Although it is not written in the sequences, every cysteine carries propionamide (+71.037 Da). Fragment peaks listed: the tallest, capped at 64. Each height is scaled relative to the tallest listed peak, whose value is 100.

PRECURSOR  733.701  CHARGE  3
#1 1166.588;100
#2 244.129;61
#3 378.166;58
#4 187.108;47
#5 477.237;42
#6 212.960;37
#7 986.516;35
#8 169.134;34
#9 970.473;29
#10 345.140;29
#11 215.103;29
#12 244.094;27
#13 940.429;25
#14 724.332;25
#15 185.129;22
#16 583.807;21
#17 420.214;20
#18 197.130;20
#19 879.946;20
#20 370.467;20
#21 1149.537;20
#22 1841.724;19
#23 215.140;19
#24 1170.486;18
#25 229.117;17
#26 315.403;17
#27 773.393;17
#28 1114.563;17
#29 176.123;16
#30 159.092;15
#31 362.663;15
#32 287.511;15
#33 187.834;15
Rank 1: DVYVVTDQIPVFVTM[+15.9949]SQKN
Conf.: probable, 90%
PTMs: oxidation on M15; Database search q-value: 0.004; Protein match: Transmembrane glycoprotein NMB (GPNMB, A0AAA9T0T2); Organism: Bos taurus; Neutral mass: 2198.081 Da; Order not fixed by the main ion series: D1-V2, V5-I9, P10-V11, F12-V13, T14-N19
Interpreted peaks:
* 169.13 = PV-CO internal
* 187.11 = a2
* 197.13 = PV internal
* 215.10 = b2
* 244.09 = DQ internal
* 244.13 = y2-NH3
* 345.14 = TDQ internal
* 362.66 = y6(2+)
* 378.17 = b3
* 477.24 = b4
* 583.81 = y10(2+)
* 724.33 = y6
* 970.47 = y8
* 1166.59 = y10

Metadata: Source species: Bos taurus. Conditions of this sample: strain: German Holstein; material: kidney cortex and medulla; medium: total mixed ration, 15% crude protein. Proteolysis was carried out with trypsin. Instrument of acquisition: Q Exactive HF.